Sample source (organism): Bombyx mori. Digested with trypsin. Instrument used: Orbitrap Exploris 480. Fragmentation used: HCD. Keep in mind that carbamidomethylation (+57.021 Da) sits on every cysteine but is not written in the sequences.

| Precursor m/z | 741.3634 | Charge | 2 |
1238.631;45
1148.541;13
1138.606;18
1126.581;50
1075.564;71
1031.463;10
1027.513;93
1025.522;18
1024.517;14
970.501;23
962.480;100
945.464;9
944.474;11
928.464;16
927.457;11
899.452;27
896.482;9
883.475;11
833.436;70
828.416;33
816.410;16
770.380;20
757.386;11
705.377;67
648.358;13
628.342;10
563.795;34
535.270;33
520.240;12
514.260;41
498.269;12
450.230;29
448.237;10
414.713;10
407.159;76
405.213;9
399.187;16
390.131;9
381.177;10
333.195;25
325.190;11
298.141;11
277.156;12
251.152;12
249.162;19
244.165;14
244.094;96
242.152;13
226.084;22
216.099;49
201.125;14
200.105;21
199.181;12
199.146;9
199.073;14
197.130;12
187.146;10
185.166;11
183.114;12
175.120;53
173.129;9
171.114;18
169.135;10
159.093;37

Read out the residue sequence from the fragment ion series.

The precursor ion (m/z 741.3634, charge 2+) has a neutral mass of 1480.712 Da.

y series from the C-terminal end, starting value H2O + H+ (19.018):
y1 175.120: +156.102 = R
y3 448.237: +273.117 = possibly C(+57.02) + L/I, or S + W
y4 535.270: +87.033 = S
y5 648.358: +113.088 = L/I
y6 705.377: +57.019 = G
y7 833.436: +128.059 = Q
y8 962.480: +129.044 = E
y9 1075.564: +113.084 = L/I
y10 1238.631: +163.067 = Y
Interval from the last y ion to the full peptide (MH+): 243.09 = possibly D + Q, or E + N, or G + W

b series, N-terminal residue first, counted from a proton (1.007):
b2 244.094: +243.087 = possibly D + Q, or E + N, or G + W
b3 407.159: +163.065 = Y
b4 520.240: +113.081 = L/I

Combined: [gap 243.087]YLEQGLS[gap 273.117]R. These steps give only the mass of each gap. L = Leu or Ile.

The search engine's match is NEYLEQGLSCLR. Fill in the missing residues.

243.087 = NE (calculated 243.086)
273.117 = C[Carbamidomethyl]L (calculated 273.115)
Peptide mass: 1480.698 Da (calculated).

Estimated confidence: 99%
Peak assignments: 962.480 [y8], 244.094 [b2], 407.159 [b3], 1075.564 [y9], 833.436 [y7], 705.377 [y6], 175.120 [y1], 216.099 [a2], 1238.631 [y10], 535.270 [y4], 226.084 [b2-18], 249.162 [int. YL-28], 171.114 [int. GL], 816.410 [y7-17], 201.125 [int. LS], 648.358 [y5], 277.156 [int. YL], 183.114 [int. LS-18], 520.240 [b4], 944.474 [y8-18], 448.237 [y3], 173.129 [int. LS-28], 390.131 [b3-17]